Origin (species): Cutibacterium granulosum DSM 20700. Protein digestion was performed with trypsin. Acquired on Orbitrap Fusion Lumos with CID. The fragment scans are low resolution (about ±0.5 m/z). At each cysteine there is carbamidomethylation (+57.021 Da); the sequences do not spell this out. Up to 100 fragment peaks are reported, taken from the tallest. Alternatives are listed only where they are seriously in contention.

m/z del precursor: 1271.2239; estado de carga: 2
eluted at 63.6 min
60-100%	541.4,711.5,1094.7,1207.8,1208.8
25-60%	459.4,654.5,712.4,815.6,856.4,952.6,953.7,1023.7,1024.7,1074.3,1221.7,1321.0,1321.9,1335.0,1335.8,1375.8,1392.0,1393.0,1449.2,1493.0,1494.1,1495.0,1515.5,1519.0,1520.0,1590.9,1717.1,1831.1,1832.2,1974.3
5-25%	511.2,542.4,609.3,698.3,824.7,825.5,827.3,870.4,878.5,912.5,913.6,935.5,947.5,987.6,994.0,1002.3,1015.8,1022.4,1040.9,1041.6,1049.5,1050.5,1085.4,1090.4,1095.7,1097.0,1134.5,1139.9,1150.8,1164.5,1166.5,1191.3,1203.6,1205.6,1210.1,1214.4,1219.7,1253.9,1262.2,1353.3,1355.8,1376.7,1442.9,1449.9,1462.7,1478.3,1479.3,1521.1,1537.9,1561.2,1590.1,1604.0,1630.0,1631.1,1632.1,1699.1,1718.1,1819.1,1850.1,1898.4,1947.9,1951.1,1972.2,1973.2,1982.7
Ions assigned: 541.4 = y5; 609.3 = b8-H2O; 654.5 = y6; 711.5 = y7; 712.4 = y7 13C; 815.6 = y16++; 824.7 = y8; 912.5 = b11; 913.6 = b11 13C; 952.6 = y9; 1023.7 = y10; 1024.7 = y10 13C; 1049.5 = b12; 1085.4 = b24++; 1094.7 = y11; 1095.7 = y11 13C; 1150.8 = b13; 1203.6 = b14-H2O; 1207.8 = y12; 1221.7 = b14; 1262.2 = prec-H2O++; 1321.0 = y13; 1321.9 = y13 13C; 1392.0 = y14; 1493.0 = y15; 1519.0 = b17; 1520.0 = b17 13C; 1590.1 = b18; 1630.0 = y16; 1699.1 = y17-H2O; 1717.1 = y17; 1718.1 = y17 13C; 1831.1 = b20; 1832.2 = b20 13C; 1972.2 = y20; 1973.2 = y20 13C
Proposed sequence: GLVTAAGGPTSHTAILAAQIGIPAVVR
How sure: 0.90
PTMs: none
Formula: C113H193N33O33
Calculated monoisotopic mass: 2540.4439 Da
Intensity explained: 46%
Bonds covered: 15 of 26
Measured neutral mass: 2540.433 Da
Stretches of unproven order: G1-G7, G8-T10, P23-A24, V25-R27